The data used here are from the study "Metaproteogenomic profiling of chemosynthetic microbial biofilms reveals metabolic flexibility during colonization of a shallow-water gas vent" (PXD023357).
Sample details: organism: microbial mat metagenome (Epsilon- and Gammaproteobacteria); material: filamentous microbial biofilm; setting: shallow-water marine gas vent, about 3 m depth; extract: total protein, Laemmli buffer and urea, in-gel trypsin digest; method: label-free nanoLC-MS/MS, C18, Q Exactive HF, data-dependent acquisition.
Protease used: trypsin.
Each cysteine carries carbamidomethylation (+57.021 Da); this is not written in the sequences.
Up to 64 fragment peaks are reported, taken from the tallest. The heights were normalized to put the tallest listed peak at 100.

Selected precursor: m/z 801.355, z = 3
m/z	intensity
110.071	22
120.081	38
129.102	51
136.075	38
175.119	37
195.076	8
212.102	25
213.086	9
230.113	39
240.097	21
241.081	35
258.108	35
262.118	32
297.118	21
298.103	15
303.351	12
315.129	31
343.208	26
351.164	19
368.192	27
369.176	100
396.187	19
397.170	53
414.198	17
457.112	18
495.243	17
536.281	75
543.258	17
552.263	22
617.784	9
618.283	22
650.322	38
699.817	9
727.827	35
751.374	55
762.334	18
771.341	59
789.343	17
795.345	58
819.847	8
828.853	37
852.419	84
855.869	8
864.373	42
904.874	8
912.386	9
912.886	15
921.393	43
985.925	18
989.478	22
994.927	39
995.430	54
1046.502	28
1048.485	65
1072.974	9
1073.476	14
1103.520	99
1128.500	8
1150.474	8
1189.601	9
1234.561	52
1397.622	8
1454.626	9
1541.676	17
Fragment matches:
110.071 → imm(H)
120.081 → imm(F)
136.075 → imm(Y)
175.119 → y1
212.102 → int. NP
230.113 → a2
240.097 → b2-H2O
241.081 → b2-NH3
258.108 → b2
262.118 → int. FN
297.118 → b3-H2O
298.103 → b3-NH3
315.129 → b3
396.187 → b4-H2O
397.170 → b4-NH3
414.198 → b4
495.243 → y8²⁺
536.281 → y4
543.258 → b5-H2O
552.263 → y10²⁺
617.784 → y11²⁺
650.322 → y5
727.827 → y13²⁺
751.374 → y6
762.334 → y14-H2O²⁺
771.341 → y14²⁺
795.345 → precursor-H2O³⁺
819.847 → y15-H2O²⁺
828.853 → y15²⁺
852.419 → y7
855.869 → y16-NH3²⁺
864.373 → y16²⁺
912.386 → y17-H2O²⁺
912.886 → y17-NH3²⁺
921.393 → y17²⁺
985.925 → y18-H2O²⁺
989.478 → y8
994.927 → y18²⁺
995.430 → y18²⁺ isotope
1046.502 → y9
1072.974 → y20²⁺
1073.476 → y20²⁺ isotope
1103.520 → y10
1128.500 → y21-H2O²⁺
1150.474 → b11-H2O
1234.561 → y11
1397.622 → y12
1541.676 → y14
Best candidate: QEGVFNADSGYMGGHTTNPTYR
Chance of being right: 99%
Formula: C102H148N30O36S
Intensity explained: 79%
Measured neutral mass: 2401.043 Da
Stretches of unproven order: Q1-E2, P19-Y21